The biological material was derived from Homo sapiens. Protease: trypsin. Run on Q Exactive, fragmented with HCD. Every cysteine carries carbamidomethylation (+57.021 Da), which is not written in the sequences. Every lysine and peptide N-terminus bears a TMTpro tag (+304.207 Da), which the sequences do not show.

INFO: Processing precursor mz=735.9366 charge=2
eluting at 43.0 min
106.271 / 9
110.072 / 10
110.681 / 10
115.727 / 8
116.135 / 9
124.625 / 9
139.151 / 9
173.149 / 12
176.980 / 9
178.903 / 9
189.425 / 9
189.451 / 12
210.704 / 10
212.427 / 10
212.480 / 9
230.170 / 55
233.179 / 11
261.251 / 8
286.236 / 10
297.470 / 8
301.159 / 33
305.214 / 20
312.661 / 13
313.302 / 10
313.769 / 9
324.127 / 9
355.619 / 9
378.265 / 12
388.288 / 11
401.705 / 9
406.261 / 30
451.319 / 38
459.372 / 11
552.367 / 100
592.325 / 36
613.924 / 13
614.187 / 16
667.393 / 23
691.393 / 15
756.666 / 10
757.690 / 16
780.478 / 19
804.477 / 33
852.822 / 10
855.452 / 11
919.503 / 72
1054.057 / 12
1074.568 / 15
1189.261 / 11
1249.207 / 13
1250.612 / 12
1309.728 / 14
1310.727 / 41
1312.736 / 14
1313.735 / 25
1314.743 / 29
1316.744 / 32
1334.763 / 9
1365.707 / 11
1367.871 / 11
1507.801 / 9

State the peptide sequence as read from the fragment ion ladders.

From precursor m/z 735.9366 and charge 2+, the neutral mass comes to 1469.859 Da.

y ladder from the C-terminus, baseline water + proton = 19.018:
y1 451.319: +432.301 = K(+304.21)
y2 552.367: +101.048 = T
y3 667.393: +115.026 = D
y4 780.478: +113.085 = L/I
MH+ minus the last y ion: 690.39 = a gap, not read here

With a proton (1.007) as the starting point, the b ladder from the N-terminus reads:
b1 406.261: +405.254 = T with the terminal +304.21
b ion 592.325: +186.064 = a mass that would fit W, or A + D, or E + G
b ion 691.393: +99.068 = V
b ion 804.477: +113.084 = L/I
b ion 919.503: +115.026 = D
The last b ion falls 533.35 short of MH+ minus water, which corresponds to a mass that would fit K(+304.21) + T

These singly charged ions give only part of the sequence: T(186.064 Da)VLDTK. Each L may be isoleucine.

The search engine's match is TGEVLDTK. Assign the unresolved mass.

186.064: GE, 186.064 by calculation
The peptide's calculated mass is 1469.859 Da.

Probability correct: 99%
Peak annotations: whole tag 305.214, a1 378.265, b1 406.261, y1 451.319, y2 552.367, b3 592.325, y3 667.393, b4 691.393, y4 780.478, b5 804.477, b6 919.503